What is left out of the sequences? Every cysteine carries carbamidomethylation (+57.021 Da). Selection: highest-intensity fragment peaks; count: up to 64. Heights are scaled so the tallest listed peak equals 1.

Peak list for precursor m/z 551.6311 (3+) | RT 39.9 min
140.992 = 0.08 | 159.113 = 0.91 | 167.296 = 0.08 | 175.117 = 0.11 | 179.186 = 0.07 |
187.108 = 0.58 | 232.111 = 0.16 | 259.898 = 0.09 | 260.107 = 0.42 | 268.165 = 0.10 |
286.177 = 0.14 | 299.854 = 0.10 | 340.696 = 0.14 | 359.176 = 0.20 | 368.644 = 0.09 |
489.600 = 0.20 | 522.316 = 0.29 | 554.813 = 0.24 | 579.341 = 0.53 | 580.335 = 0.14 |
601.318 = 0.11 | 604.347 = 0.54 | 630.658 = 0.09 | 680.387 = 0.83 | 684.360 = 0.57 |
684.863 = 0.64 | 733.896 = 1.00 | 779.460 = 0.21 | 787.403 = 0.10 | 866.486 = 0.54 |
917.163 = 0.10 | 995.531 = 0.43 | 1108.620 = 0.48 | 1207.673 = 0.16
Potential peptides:
1. SVVCVLESVTGPLHR - 99%
Modified residues: only the fixed ones
Molecular formula: C71H121N21O22S
Calculated mass: 1651.8716 Da
Share of listed intensity explained: 91%
Bonds covered: 11 of 14
Protein: Septum formation-related domain-containing protein (FEAC_27440, A0A0D8FRB0)
Precursor neutral mass: 1651.871 Da
Fragment matches:
| m/z | ion |
|---|---|
| 159.113 | a2 |
| 175.117 | y1 |
| 187.108 | b2 |
| 232.111 | VC-CO internal |
| 260.107 | VC internal |
| 268.165 | b3-H2O |
| 286.177 | b3 |
| 340.696 | y6 2+ |
| 359.176 | VVC internal |
| 489.600 | y13 3+ |
| 522.316 | y4 |
| 554.813 | y10 2+ |
| 579.341 | y5 |
| 604.347 | y11 2+ |
| 680.387 | y6 |
| 684.360 | y12 2+ |
| 684.863 | y12 2+ isotope |
| 733.896 | y13 2+ |
| 779.460 | y7 |
| 787.403 | b7 |
| 866.486 | y8 |
| 995.531 | y9 |
| 1108.620 | y10 |
| 1207.673 | y11 |

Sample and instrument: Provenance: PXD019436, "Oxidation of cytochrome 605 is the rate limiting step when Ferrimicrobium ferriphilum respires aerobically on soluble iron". Species: Ferrimicrobium acidiphilum DSM 19497. Recorded for this sample: strain: DSM 19497; material: cells. The protein sample was treated with trypsin for digestion. The instrument in this experiment was Orbitrap Fusion; ions were fragmented by HCD.